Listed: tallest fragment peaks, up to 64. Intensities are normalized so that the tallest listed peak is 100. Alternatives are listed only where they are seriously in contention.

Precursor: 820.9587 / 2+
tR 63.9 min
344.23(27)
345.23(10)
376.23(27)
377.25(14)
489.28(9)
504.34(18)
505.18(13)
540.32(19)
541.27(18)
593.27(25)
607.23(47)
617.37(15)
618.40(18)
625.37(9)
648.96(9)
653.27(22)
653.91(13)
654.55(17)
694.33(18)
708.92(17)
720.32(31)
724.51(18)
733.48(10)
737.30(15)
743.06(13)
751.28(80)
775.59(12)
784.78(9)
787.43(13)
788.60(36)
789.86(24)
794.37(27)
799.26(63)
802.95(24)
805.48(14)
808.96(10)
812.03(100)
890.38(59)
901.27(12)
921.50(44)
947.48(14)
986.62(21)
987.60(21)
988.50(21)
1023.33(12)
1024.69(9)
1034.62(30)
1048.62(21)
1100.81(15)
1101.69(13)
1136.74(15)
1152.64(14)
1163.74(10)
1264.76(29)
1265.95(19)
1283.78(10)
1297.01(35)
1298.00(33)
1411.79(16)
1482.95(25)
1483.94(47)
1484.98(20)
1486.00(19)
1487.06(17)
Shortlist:
1. (+229.16)-FTELK(+42.01)GTGC(+57.02)K(+229.16) (0.99)
PTMs: a TMT 6/10/11-plex tag on the N-terminus, acetylation on K5, carbamidomethylation on C9 and a TMT 6/10/11-plex tag on K10 | Monoisotopic mass: 1639.9009 Da | Precursor error: +1.2 ppm | Matched intensity: 38% | Species: Homo sapiens | Measured neutral mass: 1639.903 Da
Annotated peaks:
- 812.03: parent-H2O++
- 751.28: y5+
- 890.38: b5+
- 607.23: b3+
- 921.50: y6+
- 720.32: b4+
- 1034.62: y7+
- 1264.76: y9+
- 376.23: y1+
- 593.27: y3+
- 1048.62: b7+
- 1265.95: y9+ 13C
- 694.33: y4+
- 947.48: b6+
- 1163.74: y8+

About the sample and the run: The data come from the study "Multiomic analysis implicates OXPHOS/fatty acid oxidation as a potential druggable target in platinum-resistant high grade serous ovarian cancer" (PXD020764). Derived from Homo sapiens. Conditions of this sample: material: cells; health: high grade serous ovarian cancer; extract: acetyl-lysine peptide enrichment (acetylome); multiplexed conditions: cell line pairs (platinum-sensitive and resistant), carboplatin 8 h, 24 h or vehicle, plus bridge channel. The digest was prepared with trypsin. Note that the data were acquired on Orbitrap Fusion with CID fragmentation. MS2 resolution: low (0.5 m/z tolerance).